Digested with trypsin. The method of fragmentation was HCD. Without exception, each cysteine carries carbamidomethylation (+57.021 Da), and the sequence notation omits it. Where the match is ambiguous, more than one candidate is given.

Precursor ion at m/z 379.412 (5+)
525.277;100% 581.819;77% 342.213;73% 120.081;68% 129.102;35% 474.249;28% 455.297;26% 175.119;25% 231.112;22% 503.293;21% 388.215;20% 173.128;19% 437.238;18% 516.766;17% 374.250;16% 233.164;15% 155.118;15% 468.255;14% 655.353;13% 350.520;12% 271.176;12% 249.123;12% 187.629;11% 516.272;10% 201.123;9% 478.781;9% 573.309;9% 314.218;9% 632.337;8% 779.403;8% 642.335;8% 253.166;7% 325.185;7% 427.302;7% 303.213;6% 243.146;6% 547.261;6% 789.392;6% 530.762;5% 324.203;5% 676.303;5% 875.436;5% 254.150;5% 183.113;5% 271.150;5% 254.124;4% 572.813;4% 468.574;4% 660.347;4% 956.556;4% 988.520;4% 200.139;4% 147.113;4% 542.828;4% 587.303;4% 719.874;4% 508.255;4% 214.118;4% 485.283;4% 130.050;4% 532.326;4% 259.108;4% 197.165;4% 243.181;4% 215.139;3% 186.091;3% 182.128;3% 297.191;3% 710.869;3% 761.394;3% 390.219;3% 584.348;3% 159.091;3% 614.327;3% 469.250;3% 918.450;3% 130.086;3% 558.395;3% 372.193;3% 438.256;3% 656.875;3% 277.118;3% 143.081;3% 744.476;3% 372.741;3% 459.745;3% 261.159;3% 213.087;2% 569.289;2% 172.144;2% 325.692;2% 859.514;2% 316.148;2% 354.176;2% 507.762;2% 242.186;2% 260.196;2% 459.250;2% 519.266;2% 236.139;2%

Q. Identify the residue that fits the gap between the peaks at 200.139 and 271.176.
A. The gap equals 71.037 and corresponds to alanine (A), which has a residue mass of 71.037.

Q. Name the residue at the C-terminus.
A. R (arginine).

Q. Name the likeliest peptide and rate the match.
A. KAAALEFLNRFEEAKR
Probability: 99%

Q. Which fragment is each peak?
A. 120.081 is imm(F); 143.081 is int(AA); 172.144 is a2; 175.119 is y1; 182.128 is b2-H2O; 183.113 is b2-NH3; 187.629 is y3 2+; 200.139 is b2; 214.118 is int(AAA); 233.164 is int(FL-CO); 243.146 is y4-H2O 2+; 243.181 is a3; 249.123 is int(EF-CO); 253.166 is b3-H2O; 254.150 is b3-NH3; 259.108 is int(EF-H2O); 261.159 is int(FL); 271.150 is int(NR); 271.176 is b3; 277.118 is int(EF); 303.213 is y2; 314.218 is a4; 324.203 is b4-H2O; 325.185 is b4-NH3; 342.213 is b4; 350.520 is y8 3+; 374.250 is y3; 388.215 is y9 3+; 427.302 is a5; 437.238 is y10 3+; 455.297 is b5; 459.250 is y7-H2O 2+; 459.745 is y7-NH3 2+; 468.255 is y7 2+; 485.283 is y4-H2O; 503.293 is y4; 516.272 is y8-H2O 2+; 516.766 is y8-NH3 2+; 525.277 is y8 2+; 547.261 is int(NRFE); 572.813 is y9-H2O 2+; 573.309 is y9-NH3 2+; 581.819 is y9 2+; 614.327 is y5-H2O; 632.337 is y5; 655.353 is y10 2+; 710.869 is y11-H2O 2+; 719.874 is y11 2+; 761.394 is y6-H2O; 779.403 is y6